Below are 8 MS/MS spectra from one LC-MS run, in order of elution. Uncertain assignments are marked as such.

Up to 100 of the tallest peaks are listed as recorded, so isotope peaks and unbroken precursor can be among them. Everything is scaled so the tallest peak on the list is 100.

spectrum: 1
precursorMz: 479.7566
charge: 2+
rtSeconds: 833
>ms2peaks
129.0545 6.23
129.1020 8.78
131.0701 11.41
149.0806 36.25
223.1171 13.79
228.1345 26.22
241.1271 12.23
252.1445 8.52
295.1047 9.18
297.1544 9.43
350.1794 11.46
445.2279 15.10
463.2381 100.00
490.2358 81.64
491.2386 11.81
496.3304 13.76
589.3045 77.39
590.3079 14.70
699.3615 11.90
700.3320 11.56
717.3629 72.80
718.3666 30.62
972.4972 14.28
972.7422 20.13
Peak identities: 490.2358 (y4), 589.3045 (y5 +V), 717.3629 (y6 +Q), 699.3615 (y6-H2O), 700.3320 (y6-NH3), 350.1794 (y6-H2O(2+)), 228.1345 (internal VQ), 491.2386 (y4 isotope), 590.3079 (y5 isotope), 718.3666 (y6 isotope)
Leading candidate: AAVQVSNNR (highly likely, 90%)

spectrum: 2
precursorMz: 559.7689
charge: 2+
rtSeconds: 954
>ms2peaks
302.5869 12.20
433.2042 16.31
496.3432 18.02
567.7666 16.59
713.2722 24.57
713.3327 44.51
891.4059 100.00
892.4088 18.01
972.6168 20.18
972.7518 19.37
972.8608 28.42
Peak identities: 433.2042 (y3 +EER), 891.4059 (y7), 892.4088 (y7 isotope)
Leading candidate: VQDETLEER (more likely than not, 65%)

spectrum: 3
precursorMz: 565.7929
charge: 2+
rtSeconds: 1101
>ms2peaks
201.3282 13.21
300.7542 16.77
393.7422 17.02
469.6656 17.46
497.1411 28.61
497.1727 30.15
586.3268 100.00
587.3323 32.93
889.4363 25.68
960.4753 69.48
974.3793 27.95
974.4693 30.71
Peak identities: 586.3268 (y5), 889.4363 (y8 +STD), 960.4753 (y9 +A), 587.3323 (y5 isotope)
Leading candidate: GIASTDPSLNR (highly likely, 90%)

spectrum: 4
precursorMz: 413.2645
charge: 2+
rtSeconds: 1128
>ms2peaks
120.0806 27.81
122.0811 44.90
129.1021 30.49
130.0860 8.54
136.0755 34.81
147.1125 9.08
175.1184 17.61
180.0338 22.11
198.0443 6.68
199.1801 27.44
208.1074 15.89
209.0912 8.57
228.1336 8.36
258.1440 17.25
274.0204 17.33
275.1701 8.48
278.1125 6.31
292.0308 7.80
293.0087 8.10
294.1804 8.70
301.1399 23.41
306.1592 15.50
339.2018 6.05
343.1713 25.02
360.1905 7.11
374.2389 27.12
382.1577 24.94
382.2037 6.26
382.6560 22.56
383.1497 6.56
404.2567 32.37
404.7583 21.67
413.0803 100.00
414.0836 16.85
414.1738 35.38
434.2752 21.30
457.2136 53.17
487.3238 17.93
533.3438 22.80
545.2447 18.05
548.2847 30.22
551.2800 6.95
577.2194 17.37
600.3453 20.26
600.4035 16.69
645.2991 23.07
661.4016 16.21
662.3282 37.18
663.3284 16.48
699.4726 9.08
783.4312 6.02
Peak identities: 147.1125 (y1 +K), 275.1701 (y2 +Q), 374.2389 (y3 +V), 487.3238 (y4 +I), 600.4035 (y5 +L), 339.2018 (b3 +QPL), 129.1021 (y1-H2O), 130.0860 (y1-NH3), 258.1440 (y2-NH3), 208.1074 (b2-H2O), 209.0912 (b2-NH3), 434.2752 (b4-H2O), 533.3438 (b5-H2O), 661.4016 (b6-H2O), 404.2567 (parent-H2O(2+)), 404.7583 (parent-H2O(2+) isotope)
Leading candidate: QPLIVQK (highly likely, 90%)

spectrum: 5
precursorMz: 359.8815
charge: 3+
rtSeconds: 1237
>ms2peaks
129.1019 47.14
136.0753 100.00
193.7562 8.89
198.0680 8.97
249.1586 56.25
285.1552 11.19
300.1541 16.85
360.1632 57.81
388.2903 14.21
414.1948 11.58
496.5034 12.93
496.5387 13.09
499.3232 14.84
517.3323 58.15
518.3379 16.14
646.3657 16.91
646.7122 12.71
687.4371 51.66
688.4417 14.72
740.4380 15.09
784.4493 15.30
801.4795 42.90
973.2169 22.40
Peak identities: 388.2903 (y3 +LKK), 517.3323 (y4 +E), 687.4371 (y6 +GI), 801.4795 (y7 +N), 129.1019 (y1-H2O), 499.3232 (y4-H2O), 784.4493 (y7-NH3), 249.1586 (a2), 285.1552 (internal ING), 300.1541 (internal GIE), 136.0753 (immonium Y), 518.3379 (y4 isotope), 688.4417 (y6 isotope)
Leading candidate: YINGIELKK (highly likely, 95%)

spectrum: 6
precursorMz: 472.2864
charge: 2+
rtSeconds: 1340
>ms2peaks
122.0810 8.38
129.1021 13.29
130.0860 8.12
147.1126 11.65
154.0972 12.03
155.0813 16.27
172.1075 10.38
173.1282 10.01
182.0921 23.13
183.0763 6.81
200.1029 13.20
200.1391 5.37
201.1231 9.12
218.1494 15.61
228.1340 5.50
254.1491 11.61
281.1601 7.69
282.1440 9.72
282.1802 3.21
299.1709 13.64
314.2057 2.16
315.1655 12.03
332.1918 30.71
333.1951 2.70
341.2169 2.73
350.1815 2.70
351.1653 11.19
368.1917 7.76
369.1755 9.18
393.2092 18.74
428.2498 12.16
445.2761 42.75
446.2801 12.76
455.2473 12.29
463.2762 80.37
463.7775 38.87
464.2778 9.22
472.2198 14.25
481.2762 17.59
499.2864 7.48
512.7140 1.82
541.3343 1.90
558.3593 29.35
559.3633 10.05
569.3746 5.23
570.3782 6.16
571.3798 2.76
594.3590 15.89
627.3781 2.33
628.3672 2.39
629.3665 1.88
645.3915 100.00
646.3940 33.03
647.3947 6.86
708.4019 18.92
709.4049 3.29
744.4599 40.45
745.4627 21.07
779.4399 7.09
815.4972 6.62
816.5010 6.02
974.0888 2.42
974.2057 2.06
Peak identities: 147.1126 (y1 +K), 218.1494 (y2 +A), 332.1918 (y3 +N), 445.2761 (y4 +L), 558.3593 (y5 +L), 645.3915 (y6 +S), 744.4599 (y7 +V), 815.4972 (y8 +A), 200.1029 (b2 +QA), 299.1709 (b3 +V), 499.2864 (b5 +SL), 129.1021 (y1-H2O), 130.0860 (y1-NH3), 200.1391 (y2-H2O), 201.1231 (y2-NH3), 315.1655 (y3-NH3), 428.2498 (y4-NH3), 541.3343 (y5-NH3), 627.3781 (y6-H2O), 628.3672 (y6-NH3), 182.0921 (b2-H2O), 183.0763 (b2-NH3), 281.1601 (b3-H2O), 282.1440 (b3-NH3), 368.1917 (b4-H2O), 369.1755 (b4-NH3), 481.2762 (b5-H2O), 594.3590 (b6-H2O), 708.4019 (b7-H2O), 779.4399 (b8-H2O), 172.1075 (a2), 463.2762 (parent-H2O(2+)), 228.1340 (internal LN), 314.2057 (internal SLL), 341.2169 (internal LLN), 333.1951 (y3 isotope), 446.2801 (y4 isotope), 463.7775 (parent-H2O(2+) isotope), 464.2778 (parent-H2O(2+) 2nd isotope), 559.3633 (y5 isotope), 629.3665 (y6-NH3 isotope), 646.3940 (y6 isotope), 647.3947 (y6 2nd isotope), 709.4049 (b7-H2O isotope), 745.4627 (y7 isotope), 816.5010 (y8 isotope)
Leading candidate: QAVSLLNAK (highly likely, 90%)

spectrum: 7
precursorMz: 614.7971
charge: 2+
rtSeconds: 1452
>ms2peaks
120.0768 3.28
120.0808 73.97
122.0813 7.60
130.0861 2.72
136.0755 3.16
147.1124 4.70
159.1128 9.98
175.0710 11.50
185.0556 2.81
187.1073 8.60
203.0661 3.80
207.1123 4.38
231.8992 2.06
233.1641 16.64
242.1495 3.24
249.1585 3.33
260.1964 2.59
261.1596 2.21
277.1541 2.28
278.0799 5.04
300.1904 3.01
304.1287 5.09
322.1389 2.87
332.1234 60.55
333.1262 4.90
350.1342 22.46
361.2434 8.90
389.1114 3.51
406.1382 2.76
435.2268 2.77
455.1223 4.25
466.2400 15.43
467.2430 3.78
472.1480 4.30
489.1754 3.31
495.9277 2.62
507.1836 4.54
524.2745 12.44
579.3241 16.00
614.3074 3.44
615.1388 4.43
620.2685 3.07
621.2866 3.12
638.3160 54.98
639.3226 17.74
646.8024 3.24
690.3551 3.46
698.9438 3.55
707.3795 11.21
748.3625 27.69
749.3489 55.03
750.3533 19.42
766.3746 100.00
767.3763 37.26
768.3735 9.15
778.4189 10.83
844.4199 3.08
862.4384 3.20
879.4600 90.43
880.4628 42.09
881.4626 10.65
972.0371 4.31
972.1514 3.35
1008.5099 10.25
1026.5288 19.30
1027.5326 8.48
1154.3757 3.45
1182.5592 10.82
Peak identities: no assignments
Leading candidate: unassigned

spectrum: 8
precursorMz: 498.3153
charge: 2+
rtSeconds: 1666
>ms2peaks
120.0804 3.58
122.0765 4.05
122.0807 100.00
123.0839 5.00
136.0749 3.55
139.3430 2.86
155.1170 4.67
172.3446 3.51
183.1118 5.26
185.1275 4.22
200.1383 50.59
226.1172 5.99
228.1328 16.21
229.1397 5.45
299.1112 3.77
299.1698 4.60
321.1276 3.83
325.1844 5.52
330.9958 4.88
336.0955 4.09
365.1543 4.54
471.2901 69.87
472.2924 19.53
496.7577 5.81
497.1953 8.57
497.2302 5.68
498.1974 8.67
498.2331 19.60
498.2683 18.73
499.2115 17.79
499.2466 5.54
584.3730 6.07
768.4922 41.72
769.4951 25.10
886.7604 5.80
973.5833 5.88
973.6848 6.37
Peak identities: 471.2901 (y4), 584.3730 (y5 +I), 768.4922 (y7 +AL), 228.1328 (b2 +NI), 299.1698 (b3 +A), 200.1383 (a2), 185.1275 (internal IA), 226.1172 (internal PQ), 325.1844 (internal PQV), 472.2924 (y4 isotope), 769.4951 (y7 isotope)
Leading candidate: NIALIPQVK (more likely than not, 75%)

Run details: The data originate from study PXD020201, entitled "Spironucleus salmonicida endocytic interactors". Sample from Spironucleus salmonicida. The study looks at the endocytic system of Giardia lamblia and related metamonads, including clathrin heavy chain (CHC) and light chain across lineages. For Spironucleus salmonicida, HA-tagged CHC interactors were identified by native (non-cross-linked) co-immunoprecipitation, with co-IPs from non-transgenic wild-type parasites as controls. The proteins underwent trypsin digestion. Spectra were acquired on Orbitrap Fusion Lumos.